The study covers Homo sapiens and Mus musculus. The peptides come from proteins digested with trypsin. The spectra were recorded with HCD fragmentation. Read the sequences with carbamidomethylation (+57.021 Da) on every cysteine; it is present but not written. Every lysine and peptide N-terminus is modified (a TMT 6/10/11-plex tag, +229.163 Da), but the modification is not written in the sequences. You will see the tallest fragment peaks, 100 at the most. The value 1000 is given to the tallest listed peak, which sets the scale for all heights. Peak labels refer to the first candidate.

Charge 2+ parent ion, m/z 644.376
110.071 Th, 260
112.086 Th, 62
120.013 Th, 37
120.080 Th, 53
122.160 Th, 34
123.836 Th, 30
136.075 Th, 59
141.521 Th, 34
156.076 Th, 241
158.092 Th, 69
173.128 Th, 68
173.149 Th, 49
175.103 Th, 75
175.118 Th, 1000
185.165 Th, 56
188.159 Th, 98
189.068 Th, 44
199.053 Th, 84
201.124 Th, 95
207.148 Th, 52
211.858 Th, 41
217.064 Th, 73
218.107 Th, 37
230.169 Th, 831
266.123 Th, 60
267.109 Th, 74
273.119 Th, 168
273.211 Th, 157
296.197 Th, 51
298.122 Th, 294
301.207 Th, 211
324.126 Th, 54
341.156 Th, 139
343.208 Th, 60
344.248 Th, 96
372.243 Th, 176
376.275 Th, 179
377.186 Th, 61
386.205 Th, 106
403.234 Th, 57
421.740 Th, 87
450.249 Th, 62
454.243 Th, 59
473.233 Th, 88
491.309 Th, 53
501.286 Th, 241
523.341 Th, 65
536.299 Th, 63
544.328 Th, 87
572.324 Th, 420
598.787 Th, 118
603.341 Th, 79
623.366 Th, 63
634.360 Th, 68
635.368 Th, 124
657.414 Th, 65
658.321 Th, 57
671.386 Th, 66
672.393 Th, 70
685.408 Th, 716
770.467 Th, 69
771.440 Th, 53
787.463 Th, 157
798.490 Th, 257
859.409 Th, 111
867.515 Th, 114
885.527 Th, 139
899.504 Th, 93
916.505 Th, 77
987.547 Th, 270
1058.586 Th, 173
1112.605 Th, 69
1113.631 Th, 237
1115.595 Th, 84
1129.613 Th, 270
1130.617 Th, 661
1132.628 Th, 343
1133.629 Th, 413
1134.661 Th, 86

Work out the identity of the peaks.
y1 +R = 175.118 | y3 +LD = 403.234 | y5 +IS = 603.341 | y7 +AL = 787.463 | y8 +E = 916.505 | y9 +A = 987.547 | b1 +A = 301.207 | b2 +A = 372.243 | b3 +E = 501.286 | b4 +A = 572.324 | b5 +L = 685.408 | b6 +I = 798.490 | b7 +S = 885.527 | b9 +LD = 1113.631 | y1-NH3 = 158.092 | y2-NH3 = 273.119 | y3-NH3 = 386.205 | y4-NH3 = 473.233 | y8-NH3²⁺ = 450.249 | b7-H2O = 867.515 | a1 = 273.211 | a2 = 344.248 | a4 = 544.328 | a5 = 657.414 | parent-H2O²⁺ = 635.368 | int. IS-CO = 173.128 | int. IS = 201.124 | Imm-R-NH3 = 112.086 | cleaved tag = 230.169

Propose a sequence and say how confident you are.
AAEALISLDR [very high, 99%]

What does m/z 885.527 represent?
The peak at m/z 885.527 belongs to b7, i.e. the first 7 residues (AAEALIS), charge 1+.

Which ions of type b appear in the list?
b1, b2, b3, b4, b5, b6, b7 and b9.

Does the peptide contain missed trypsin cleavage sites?
None.

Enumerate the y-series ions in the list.
y1, y3, y5, y7, y8 and y9.